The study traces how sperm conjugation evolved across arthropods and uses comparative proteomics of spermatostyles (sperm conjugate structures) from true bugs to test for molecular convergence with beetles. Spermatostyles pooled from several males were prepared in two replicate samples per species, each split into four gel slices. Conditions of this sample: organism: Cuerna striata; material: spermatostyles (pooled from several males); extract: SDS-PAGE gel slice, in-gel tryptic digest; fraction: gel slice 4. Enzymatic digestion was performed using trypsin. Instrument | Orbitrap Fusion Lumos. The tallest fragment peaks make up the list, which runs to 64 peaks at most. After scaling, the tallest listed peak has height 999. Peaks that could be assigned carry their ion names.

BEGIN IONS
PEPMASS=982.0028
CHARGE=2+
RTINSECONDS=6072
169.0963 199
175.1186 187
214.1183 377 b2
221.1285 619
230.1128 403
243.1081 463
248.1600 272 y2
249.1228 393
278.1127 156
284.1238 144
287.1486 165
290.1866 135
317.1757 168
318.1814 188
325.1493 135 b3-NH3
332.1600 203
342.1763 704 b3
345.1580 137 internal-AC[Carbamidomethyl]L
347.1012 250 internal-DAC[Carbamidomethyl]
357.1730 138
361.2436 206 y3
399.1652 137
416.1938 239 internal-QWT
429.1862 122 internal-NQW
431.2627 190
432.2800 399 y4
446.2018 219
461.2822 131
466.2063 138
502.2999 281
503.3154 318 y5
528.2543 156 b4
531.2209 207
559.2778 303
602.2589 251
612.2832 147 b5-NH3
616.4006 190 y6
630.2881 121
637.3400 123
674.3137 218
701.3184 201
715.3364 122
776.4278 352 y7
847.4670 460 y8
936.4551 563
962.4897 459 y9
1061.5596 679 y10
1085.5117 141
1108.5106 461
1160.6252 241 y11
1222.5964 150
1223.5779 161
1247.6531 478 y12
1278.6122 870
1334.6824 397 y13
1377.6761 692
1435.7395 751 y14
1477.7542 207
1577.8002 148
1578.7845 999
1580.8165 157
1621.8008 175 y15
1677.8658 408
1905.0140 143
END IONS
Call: VNQWTSSVVDAC[Carbamidomethyl]LAALTK, confident
Monoisotopic mass: 1961.9881 Da
Precursor mass error: +1.5 ppm
Intensity explained: 40%
Backbone bonds with an ion: 15 of 17
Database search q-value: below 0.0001
Protein match: Dynein light chain Tctex-type 1 (g.13350, A0A1B6G0D2)
Residues: 37-54
Precursor neutral mass: 1961.991 Da
Order not fixed by the main ion series: V1-N2, T17-K18
Probable co-eluting peptide: TFTQLDPAYNLVTVVGLGDNNAGYNKR (3+), giving y1 175.1186, b2 249.1228, y5 637.3400, y8 936.4551, y10 1108.5106, y12 1278.6122, y13 1377.6761, y15 1577.8002